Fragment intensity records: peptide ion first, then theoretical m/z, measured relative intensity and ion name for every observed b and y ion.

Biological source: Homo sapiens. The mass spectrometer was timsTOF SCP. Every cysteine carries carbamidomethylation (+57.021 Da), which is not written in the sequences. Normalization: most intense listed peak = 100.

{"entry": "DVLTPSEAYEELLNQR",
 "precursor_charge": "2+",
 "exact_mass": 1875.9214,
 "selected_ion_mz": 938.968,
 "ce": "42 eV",
 "peakList": [[328.187, 98, "b3"], [417.220, 98, "y3"], [429.234, 60, "b4"], [613.319, 84, "b6"], [901.474, 100, "y7"], [1064.537, 59, "y8"]]}

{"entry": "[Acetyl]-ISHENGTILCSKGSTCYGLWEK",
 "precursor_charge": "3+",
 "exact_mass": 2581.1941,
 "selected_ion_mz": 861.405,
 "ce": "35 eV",
 "peakList": [[288.163, 35, "y4(2+)"], [391.177, 69, "b7(2+)"], [447.719, 52, "b8(2+)"], [504.261, 79, "b9(2+)"], [664.819, 59, "y11(2+)"], [781.348, 100, "b7"], [788.350, 59, "y13(2+)"], [844.892, 35, "y14(2+)"], [894.406, 62, "b16(2+)"], [894.432, 49, "b8"], [901.434, 50, "y15(2+)"], [1007.516, 9, "b9"], [1056.482, 54, "y8"]]}

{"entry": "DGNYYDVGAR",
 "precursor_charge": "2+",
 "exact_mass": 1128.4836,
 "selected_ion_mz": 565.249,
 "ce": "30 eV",
 "peakList": [[287.099, 47, "b3"], [303.178, 58, "y3"], [402.246, 54, "y4"], [450.162, 33, "b4"], [517.273, 31, "y5"], [680.336, 100, "y6"], [843.400, 20, "y7"], [957.442, 31, "y8"]]}

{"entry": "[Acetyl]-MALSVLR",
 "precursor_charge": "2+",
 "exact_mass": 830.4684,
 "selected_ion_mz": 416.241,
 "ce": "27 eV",
 "peakList": [[245.095, 52, "b2"], [288.203, 26, "y2"], [358.180, 27, "b3"], [387.271, 35, "y3"], [445.212, 64, "b4"], [474.303, 100, "y4"], [587.388, 27, "y5"], [657.364, 34, "b6"]]}

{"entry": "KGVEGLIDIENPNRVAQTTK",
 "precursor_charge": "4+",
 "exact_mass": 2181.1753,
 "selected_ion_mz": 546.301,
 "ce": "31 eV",
 "peakList": [[248.160, 26, "y2"], [285.192, 30, "b3"], [349.208, 32, "y3"], [414.235, 39, "b4"], [471.256, 52, "b5"], [477.267, 22, "y4"], [507.788, 49, "y9(2+)"], [527.793, 42, "b10(2+)"], [548.304, 16, "y5"], [564.810, 29, "y10(2+)"], [584.340, 100, "b6"], [629.331, 42, "y11(2+)"], [647.372, 20, "y6"], [685.873, 31, "y12(2+)"], [697.424, 62, "b7"], [743.386, 41, "y13(2+)"], [799.928, 42, "y14(2+)"], [803.473, 36, "y7"], [812.451, 35, "b8"], [925.535, 21, "b9"], [1014.569, 8, "y9"], [1257.655, 18, "y11"]]}

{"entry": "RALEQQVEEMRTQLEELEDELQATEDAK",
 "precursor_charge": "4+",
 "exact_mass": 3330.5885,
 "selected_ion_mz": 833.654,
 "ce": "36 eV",
 "peakList": [[218.150, 35, "y2"], [363.698, 76, "b6(2+)"], [413.233, 71, "b7(2+)"], [438.227, 93, "y8(2+)"], [462.219, 42, "y4"], [470.272, 56, "b4"], [563.267, 48, "y5"], [598.331, 39, "b5"], [634.304, 61, "y6"], [685.846, 61, "b11(2+)"], [726.389, 78, "b6"], [762.363, 48, "y7"], [800.399, 56, "b13(2+)"], [856.941, 58, "b14(2+)"], [875.447, 47, "y8"], [921.462, 44, "b15(2+)"], [954.500, 47, "b8"], [985.984, 81, "b16(2+)"], [1107.047, 59, "b18(2+)"], [1229.082, 100, "b20(2+)"], [1248.559, 59, "y11"]]}

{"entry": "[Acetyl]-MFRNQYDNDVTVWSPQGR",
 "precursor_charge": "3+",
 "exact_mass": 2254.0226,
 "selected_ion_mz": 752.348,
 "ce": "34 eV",
 "peakList": [[365.685, 47, "y6(2+)"], [457.252, 100, "y4"], [477.228, 28, "b3"], [544.284, 27, "y5"], [663.283, 46, "b10(2+)"], [719.329, 26, "b5"], [730.363, 30, "y6"], [763.341, 52, "b12(2+)"], [829.432, 29, "y7"], [856.380, 23, "b13(2+)"], [930.479, 23, "y8"], [997.420, 28, "b7"], [1226.490, 13, "b9"]]}

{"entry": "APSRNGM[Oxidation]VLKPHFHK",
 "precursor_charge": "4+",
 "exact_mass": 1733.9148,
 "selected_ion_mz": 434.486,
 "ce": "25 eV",
 "peakList": [[333.180, 50, "y5(2+)"], [397.227, 59, "y6(2+)"], [412.230, 89, "b4"], [415.203, 49, "b8(2+)"], [431.240, 36, "y3"], [471.745, 58, "b9(2+)"], [568.299, 36, "y4"], [583.295, 30, "b6"], [665.352, 100, "y5"], [793.447, 38, "y6"], [829.398, 28, "b8"], [906.531, 28, "y7"]]}

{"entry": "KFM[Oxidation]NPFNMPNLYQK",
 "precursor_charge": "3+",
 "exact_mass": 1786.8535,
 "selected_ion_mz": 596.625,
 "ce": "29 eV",
 "peakList": [[275.171, 39, "y2"], [381.711, 55, "y6(2+)"], [423.206, 26, "b3"], [438.235, 40, "y3"], [448.210, 36, "b7(2+)"], [513.730, 34, "b8(2+)"], [537.249, 87, "b4"], [551.319, 35, "y4"], [626.313, 27, "y10(2+)"], [634.302, 46, "b5"], [665.362, 20, "y5"], [762.414, 100, "y6"], [781.370, 29, "b6"], [893.455, 25, "y7"], [895.413, 51, "b7"], [1007.498, 19, "y8"], [1026.454, 13, "b8"]]}

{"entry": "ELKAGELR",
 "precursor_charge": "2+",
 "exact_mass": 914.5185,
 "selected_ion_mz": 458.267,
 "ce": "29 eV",
 "peakList": [[243.134, 27, "b2"], [288.203, 19, "y2"], [371.229, 25, "b3"], [417.246, 70, "y3"], [499.287, 18, "b5"], [545.304, 100, "y5"], [628.330, 69, "b6"], [673.399, 28, "y6"], [741.414, 41, "b7"], [786.483, 13, "y7"]]}